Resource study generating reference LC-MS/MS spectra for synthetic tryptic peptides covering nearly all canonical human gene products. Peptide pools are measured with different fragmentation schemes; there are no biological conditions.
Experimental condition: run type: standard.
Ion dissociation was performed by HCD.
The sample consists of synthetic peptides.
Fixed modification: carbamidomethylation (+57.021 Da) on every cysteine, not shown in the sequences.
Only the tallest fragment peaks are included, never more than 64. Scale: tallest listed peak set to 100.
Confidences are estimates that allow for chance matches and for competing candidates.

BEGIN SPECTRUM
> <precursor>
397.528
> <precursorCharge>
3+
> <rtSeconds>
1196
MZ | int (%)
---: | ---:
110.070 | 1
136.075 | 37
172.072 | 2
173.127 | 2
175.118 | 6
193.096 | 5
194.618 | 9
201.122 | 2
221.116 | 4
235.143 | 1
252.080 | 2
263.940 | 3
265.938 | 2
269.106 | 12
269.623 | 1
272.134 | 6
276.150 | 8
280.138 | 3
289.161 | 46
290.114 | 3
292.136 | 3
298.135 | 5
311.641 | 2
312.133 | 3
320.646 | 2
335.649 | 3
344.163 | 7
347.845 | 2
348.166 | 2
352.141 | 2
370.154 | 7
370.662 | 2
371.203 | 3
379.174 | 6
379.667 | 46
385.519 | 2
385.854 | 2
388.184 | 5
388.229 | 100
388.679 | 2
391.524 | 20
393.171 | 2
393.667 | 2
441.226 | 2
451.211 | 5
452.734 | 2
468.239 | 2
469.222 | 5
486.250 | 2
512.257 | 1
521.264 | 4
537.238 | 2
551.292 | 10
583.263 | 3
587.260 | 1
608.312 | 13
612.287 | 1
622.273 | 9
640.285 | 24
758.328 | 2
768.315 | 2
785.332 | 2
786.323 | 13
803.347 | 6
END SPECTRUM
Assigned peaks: 175.12 y(1)+, 289.16 y(2)+, 388.23 y(3)+, 194.62 y(3)++, 551.29 y(4)+, 276.15 y(4)++, 608.31 y(5)+, 269.11 b(2)+, 370.15 b(3)+, 469.22 b(4)+, 583.26 b(5)+, 292.14 b(5)++, 640.29 b(6)+, 320.65 b(6)++, 803.35 b(7)+, 272.13 y(2)-NH3+, 371.20 y(3)-NH3+, 452.73 y(8)-H2O++, 521.26 y(9)-H2O++, 352.14 b(3)-H2O+, 451.21 b(4)-H2O+, 622.27 b(6)-H2O+, 311.64 b(6)-H2O++, 312.13 b(6)-NH3++, 785.33 b(7)-H2O+, 786.32 b(7)-NH3+, 393.17 b(7)-H2O++, 393.67 b(7)-NH3++, 441.23 a(4)+, 612.29 a(6)+, 391.52 p-H2O+++, 172.07 int. NG, 173.13 int. TV-CO, 201.12 int. TV, 110.07 immonium H, 136.08 immonium Y
Shortlist: {"MHTVNGYVNR": 0.99}
Molecular formula: C50H79N17O15S; Theoretical neutral mass: 1189.5662 Da; Measured neutral mass: 1189.562 Da; Stretches of unproven order: M1-H2